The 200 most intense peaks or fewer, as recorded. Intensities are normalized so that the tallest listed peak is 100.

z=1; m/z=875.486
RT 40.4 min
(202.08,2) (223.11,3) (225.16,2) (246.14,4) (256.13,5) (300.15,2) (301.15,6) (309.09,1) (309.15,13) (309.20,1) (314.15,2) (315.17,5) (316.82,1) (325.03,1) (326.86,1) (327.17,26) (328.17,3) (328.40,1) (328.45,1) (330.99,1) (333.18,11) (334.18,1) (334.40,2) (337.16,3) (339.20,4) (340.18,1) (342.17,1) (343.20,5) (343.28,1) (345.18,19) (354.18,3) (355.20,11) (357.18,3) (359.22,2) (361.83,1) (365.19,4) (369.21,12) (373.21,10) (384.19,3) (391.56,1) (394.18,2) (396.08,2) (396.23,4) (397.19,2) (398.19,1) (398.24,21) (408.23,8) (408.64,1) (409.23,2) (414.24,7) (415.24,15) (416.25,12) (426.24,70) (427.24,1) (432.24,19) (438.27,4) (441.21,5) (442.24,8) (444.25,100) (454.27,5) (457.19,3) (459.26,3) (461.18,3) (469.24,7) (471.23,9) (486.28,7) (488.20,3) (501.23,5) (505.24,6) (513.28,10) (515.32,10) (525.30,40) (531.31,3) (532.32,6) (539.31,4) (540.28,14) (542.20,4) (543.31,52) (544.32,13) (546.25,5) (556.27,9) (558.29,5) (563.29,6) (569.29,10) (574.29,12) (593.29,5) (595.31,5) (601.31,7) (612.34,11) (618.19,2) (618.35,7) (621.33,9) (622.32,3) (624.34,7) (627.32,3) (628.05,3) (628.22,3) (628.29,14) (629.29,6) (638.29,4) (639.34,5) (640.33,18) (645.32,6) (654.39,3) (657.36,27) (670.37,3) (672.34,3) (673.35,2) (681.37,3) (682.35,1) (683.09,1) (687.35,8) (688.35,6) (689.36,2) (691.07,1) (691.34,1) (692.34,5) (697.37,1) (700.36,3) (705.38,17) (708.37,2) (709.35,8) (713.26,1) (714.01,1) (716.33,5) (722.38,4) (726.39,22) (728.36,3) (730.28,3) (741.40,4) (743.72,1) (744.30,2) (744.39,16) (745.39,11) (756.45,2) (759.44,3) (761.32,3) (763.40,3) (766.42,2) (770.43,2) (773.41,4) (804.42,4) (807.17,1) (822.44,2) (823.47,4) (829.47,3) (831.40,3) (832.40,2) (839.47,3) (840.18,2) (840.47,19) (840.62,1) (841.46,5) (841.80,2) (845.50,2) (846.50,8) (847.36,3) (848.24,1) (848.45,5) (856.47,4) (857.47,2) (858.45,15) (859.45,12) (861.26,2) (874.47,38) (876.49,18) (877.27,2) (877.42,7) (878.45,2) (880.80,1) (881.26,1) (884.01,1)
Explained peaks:
- y3, 333.18
- y4, 432.24
- y5, 531.31
- y6, 618.35
- y7, 705.38
- b4, 345.18
- b5, 444.25
- b6, 543.31
- b7, 657.36
- b8, 744.39
- y3-H2O, 315.17
- y4-H2O, 414.24
- y6-NH3, 601.31
- b4-H2O, 327.17
- b5-H2O, 426.24
- b6-H2O, 525.30
- b7-H2O, 639.34
- b7-NH3, 640.33
- b8-H2O, 726.39
- a5, 416.25
- a6, 515.32
- parent-NH3, 858.45
- internal-NS, 202.08
- internal-VNS, 301.15
- internal-VSSV, 373.21
- b4-H2O isotope, 328.17
- y3 isotope, 334.18
- b5-H2O isotope, 427.24
- b6 isotope, 544.32
- b8 isotope, 745.39
- parent-NH3 isotope, 859.45
First choice: AVSSVVNSI
Reliability: strong
Also possible: SLGSVVNSL [very weak]
PTMs: none; Calculated monoisotopic mass: 874.4760 Da; Explained intensity: 47%; From protein: Ribosome-binding protein 1 (RRBP1, Q9P2E9); Protein positions: 152-160; Residues the ladder does not order: A1-V2

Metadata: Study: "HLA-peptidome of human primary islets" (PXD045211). Taxonomy: Homo sapiens. The sample: material: pancreatic islets; clinical group: non-diabetic donor; treatment: none (untreated); extract: HLA class I-bound peptides (W6/32 immunoprecipitation). Note that the peptides were measured with no protease digestion. MS used: timsTOF SCP.